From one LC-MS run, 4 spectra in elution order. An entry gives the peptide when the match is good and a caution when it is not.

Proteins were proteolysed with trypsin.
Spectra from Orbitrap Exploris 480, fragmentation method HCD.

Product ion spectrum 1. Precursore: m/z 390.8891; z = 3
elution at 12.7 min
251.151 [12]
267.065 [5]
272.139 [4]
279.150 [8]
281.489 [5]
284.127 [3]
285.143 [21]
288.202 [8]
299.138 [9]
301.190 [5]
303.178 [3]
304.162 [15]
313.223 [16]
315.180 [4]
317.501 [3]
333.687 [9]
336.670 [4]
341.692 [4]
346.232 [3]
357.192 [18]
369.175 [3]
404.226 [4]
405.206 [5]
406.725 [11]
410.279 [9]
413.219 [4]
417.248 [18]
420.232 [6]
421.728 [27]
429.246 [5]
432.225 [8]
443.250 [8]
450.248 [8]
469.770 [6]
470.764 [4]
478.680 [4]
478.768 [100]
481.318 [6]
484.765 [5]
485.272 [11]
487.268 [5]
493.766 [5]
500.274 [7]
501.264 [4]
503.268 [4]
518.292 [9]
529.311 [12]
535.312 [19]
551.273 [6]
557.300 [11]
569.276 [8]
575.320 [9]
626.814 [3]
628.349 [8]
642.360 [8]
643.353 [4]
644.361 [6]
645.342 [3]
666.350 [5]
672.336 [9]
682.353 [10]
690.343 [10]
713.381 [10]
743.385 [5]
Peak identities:
ion	m/z
y2 +LR	288.20
y3 +E	417.25
y8^2+	493.77
b3 +AIK	313.22
y8-H2O^2+	484.77
Assignment: AIKETNPELR
P(correct): 35%
Other candidates: none in contention

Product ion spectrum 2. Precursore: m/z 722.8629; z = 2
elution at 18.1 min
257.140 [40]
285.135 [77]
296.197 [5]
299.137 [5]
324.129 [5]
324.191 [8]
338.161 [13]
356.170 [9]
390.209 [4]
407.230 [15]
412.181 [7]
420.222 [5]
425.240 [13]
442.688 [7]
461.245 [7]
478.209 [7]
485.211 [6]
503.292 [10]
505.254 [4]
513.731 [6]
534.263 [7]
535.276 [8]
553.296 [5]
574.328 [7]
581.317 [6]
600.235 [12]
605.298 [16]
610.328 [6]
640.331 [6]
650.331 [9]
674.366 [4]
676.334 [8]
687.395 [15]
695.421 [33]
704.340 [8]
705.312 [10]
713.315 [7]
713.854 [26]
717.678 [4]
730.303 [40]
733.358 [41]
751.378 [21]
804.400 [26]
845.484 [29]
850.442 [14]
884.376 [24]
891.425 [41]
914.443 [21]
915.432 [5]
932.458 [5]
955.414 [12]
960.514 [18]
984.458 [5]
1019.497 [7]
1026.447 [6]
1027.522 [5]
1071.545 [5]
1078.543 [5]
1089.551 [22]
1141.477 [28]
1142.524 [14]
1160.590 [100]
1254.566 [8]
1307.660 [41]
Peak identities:
ion	m/z
y5	534.26
y6 +A	605.30
y7 +A	676.33
y8 +G	733.36
y10 +AS	891.43
precursor-H2O^2+	713.85
Assignment: LNPAGTASGAAMNAAK
P(correct): 85%
Other candidates: none in contention
Matched intensity: 14%; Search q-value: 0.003

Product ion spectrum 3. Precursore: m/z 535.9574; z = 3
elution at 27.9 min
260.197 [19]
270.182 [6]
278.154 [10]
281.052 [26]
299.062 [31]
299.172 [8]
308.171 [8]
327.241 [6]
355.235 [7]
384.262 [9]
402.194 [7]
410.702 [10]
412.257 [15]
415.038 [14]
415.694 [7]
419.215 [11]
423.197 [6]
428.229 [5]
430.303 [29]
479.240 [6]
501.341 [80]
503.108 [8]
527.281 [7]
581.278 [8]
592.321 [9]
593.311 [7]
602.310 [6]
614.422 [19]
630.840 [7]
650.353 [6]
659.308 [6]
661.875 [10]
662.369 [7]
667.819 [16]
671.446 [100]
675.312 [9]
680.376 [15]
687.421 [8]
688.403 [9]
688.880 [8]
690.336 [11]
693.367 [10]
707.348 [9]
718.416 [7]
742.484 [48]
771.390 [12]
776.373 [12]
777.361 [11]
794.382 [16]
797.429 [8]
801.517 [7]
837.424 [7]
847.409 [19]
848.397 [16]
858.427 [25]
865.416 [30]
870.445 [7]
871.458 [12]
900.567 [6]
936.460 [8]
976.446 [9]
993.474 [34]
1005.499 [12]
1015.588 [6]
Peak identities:
ion	m/z
y6	848.40
y10^2+	690.34
Assignment: LLRDFLDWM[Oxidation]PKR
P(correct): 30%
Other candidates: none in contention

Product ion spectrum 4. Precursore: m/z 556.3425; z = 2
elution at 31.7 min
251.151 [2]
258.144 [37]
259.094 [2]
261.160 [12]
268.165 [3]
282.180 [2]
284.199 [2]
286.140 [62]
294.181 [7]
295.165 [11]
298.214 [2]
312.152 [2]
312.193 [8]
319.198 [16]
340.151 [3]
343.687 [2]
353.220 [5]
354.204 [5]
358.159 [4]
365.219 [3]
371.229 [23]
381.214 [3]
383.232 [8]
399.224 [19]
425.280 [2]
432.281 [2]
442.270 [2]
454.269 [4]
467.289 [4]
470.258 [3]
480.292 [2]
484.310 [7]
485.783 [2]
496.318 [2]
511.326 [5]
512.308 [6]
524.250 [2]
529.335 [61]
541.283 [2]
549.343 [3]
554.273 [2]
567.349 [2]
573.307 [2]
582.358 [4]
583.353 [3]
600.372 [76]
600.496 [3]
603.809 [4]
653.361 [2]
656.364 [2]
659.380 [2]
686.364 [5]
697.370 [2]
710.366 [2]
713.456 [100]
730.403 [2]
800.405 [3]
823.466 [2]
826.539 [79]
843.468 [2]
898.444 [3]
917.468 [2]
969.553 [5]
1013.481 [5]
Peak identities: nothing assigned
Assignment: none found